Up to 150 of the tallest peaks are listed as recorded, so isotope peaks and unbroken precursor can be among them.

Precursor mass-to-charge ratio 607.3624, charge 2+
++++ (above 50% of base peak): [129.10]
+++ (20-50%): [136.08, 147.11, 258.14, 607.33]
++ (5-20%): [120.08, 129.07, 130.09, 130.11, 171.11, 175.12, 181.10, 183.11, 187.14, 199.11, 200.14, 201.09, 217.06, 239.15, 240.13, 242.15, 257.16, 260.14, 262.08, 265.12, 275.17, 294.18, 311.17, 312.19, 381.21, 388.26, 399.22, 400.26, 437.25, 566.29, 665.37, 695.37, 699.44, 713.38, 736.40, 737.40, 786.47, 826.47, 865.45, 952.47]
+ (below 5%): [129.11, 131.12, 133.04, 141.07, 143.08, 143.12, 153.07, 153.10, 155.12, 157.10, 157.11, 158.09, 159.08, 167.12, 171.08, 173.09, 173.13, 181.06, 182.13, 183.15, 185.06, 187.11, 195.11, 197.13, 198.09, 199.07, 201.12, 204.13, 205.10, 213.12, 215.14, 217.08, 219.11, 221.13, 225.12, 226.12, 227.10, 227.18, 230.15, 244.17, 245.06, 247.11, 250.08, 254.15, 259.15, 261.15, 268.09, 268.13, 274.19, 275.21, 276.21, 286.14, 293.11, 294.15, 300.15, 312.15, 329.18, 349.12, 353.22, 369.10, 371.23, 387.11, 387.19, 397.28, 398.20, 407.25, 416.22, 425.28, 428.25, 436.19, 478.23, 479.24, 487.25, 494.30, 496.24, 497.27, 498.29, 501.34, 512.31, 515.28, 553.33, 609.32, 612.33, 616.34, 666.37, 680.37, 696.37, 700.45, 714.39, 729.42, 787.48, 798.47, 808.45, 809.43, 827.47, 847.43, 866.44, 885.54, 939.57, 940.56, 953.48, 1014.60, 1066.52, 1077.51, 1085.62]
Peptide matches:
* KAEVSPTIIQK	almost certain, 99%
Modified residues: none | Elemental formula: C54H96N14O17 | Calculated monoisotopic mass: 1212.7078 Da | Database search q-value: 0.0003
Matched peaks: 147.11: y1; 275.17: y2; 388.26: y3; 501.34: y4; 699.44: y6; 786.47: y7; 885.54: y8; 1085.62: y10; 200.14: b2; 329.18: b3; 428.25: b4; 515.28: b5; 258.14: b5++; 612.33: b6; 713.38: b7; 826.47: b8; 129.10: y1-H2O; 130.09: y1-NH3; 257.16: y2-H2O; 371.23: y3-NH3; 182.13: b2-H2O; 183.11: b2-NH3; 311.17: b3-H2O; 312.15: b3-NH3; 497.27: b5-H2O; 695.37: b7-H2O; 808.45: b8-H2O; 798.47: a8; 268.13: internal-SPT-H2O; 286.14: internal-SPT; 294.18: internal-PTI-H2O; 300.15: internal-AEV; 312.19: internal-PTI; 387.19: internal-AEVS; 399.22: internal-SPTI; 425.28: internal-PTII; 130.11: y1-H2O iso1; 696.37: b7-H2O iso1; 700.45: y6 iso1; 714.39: b7 iso1; 787.48: y7 iso1; 827.47: b8 iso1

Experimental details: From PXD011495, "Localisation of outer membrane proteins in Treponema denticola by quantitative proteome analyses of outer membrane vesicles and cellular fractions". organism=Treponema denticola ATCC 35405. Sample conditions: strain: ATCC 35405. Enzymatic digestion was performed using trypsin. Fragment spectra were generated by HCD and measured on Q Exactive.